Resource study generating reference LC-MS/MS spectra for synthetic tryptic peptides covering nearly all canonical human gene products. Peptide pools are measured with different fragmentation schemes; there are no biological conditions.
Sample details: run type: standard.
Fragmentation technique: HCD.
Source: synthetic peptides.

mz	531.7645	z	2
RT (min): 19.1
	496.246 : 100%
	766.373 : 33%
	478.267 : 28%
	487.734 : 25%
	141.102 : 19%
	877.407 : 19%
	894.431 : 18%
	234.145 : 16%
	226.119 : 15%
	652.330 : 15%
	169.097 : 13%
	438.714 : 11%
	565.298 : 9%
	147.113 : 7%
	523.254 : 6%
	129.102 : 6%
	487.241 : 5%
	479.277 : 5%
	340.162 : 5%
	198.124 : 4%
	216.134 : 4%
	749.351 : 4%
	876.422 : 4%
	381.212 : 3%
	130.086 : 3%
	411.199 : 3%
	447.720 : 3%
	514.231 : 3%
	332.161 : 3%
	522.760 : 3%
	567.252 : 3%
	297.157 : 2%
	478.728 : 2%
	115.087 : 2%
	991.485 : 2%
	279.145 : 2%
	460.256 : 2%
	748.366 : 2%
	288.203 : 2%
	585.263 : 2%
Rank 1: APQNSSPFSK
Confidence: near certain
Theoretical neutral mass: 1061.5142 Da
Precursor error: +0.3 ppm
Explained intensity: 97%
Backbone bonds with an ion: 9 of 9
Order not shown by the fragments: none
Assigned peaks:
129.102: y(1)-H2O
130.086: y(1)-NH3
141.102: a(2)
147.113: y(1)
169.097: b(2)
198.124: int PQ-CO
216.134: y(2)-H2O
226.119: int PQ
234.145: y(2)
279.145: b(3)-H2O
297.157: b(3)
332.161: int SPF
340.162: int PQN
381.212: y(3)
411.199: b(4)
438.714: y(8)-H2O++
447.720: y(8)++
460.256: y(4)-H2O
478.267: y(4)
487.241: y(9)-H2O++
487.734: y(9)-NH3++
496.246: y(9)++
522.760: prec-H2O++
523.254: prec-NH3++
565.298: y(5)
567.252: b(6)-H2O
585.263: b(6)
652.330: y(6)
748.366: y(7)-H2O
749.351: y(7)-NH3
766.373: y(7)
876.422: y(8)-H2O
877.407: y(8)-NH3
894.431: y(8)
991.485: y(9)